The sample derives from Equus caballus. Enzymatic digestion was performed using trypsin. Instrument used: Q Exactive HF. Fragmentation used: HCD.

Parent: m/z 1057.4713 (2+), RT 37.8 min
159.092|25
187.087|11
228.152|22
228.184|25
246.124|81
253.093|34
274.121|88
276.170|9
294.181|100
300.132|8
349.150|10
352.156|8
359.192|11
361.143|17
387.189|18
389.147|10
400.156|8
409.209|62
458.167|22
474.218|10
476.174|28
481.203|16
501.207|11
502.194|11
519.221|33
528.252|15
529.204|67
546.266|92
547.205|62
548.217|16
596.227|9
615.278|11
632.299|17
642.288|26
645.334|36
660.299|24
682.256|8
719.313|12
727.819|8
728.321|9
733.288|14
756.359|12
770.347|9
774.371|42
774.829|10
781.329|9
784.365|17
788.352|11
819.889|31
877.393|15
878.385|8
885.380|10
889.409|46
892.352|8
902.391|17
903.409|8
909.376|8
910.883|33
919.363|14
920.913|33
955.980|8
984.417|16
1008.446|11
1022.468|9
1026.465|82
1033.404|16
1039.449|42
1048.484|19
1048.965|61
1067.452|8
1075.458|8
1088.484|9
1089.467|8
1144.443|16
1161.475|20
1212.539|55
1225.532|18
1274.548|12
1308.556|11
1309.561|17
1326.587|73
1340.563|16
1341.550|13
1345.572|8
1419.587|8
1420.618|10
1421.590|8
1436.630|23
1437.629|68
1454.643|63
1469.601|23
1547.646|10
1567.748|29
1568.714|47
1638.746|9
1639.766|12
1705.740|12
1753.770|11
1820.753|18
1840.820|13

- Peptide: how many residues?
  Peptide length = 17 residues.

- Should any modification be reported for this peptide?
  The answer is no.

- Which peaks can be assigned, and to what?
  * 159.092 = imm W
* 246.124 = a2
* 253.093 = internal-HD
* 274.121 = b2
* 276.170 = y2-H2O
* 294.181 = y2
* 387.189 = internal-SDAI
* 389.147 = internal-WSD
* 409.209 = y3
* 458.167 = b4-H2O
* 476.174 = b4
* 481.203 = internal-HDEV
* 519.221 = a5
* 528.252 = y4-H2O
* 529.204 = b5-H2O
* 546.266 = y4
* 547.205 = b5
* 632.299 = a6
* 642.288 = b6-H2O
* 645.334 = y5
* 660.299 = b6
* 719.313 = y11-NH3++
* 727.819 = y11++
* 728.321 = y11++ isotope
* 756.359 = y6-H2O
* 770.347 = b7-H2O
* 774.371 = y6
* 784.365 = y12++
* 788.352 = b7
* 819.889 = y13++
* 877.393 = y14++
* 885.380 = b8-NH3
* 889.409 = y7
* 902.391 = b8
* 910.883 = b15++
* 920.913 = y15++
* 984.417 = b16++
* 1008.446 = y8-H2O
* 1026.465 = y8
* 1048.484 = parent-H2O++
* 1048.965 = parent-NH3++
* 1088.484 = b9
* 1212.539 = y9
* 1225.532 = b10
* 1308.556 = y10-H2O
* 1309.561 = y10-NH3
* 1326.587 = y10
* 1340.563 = b11
* 1436.630 = y11-H2O
* 1437.629 = y11-NH3
* 1454.643 = y11
* 1469.601 = b12
* 1567.748 = y12
* 1638.746 = y13
* 1705.740 = b14
* 1753.770 = y14
* 1820.753 = b15
* 1840.820 = y15

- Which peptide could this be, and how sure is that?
    SWSDAIQNWHDEVHDFK [99%]

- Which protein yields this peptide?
  Cysteine-rich secretory protein 3 (CRISP3, O19010), residues 108 to 124 (not unique: other genes encoding it, 1).

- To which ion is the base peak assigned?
  The peak at m/z 294.181 comes from y2, that is, the last 2 residues (FK), charge 1+.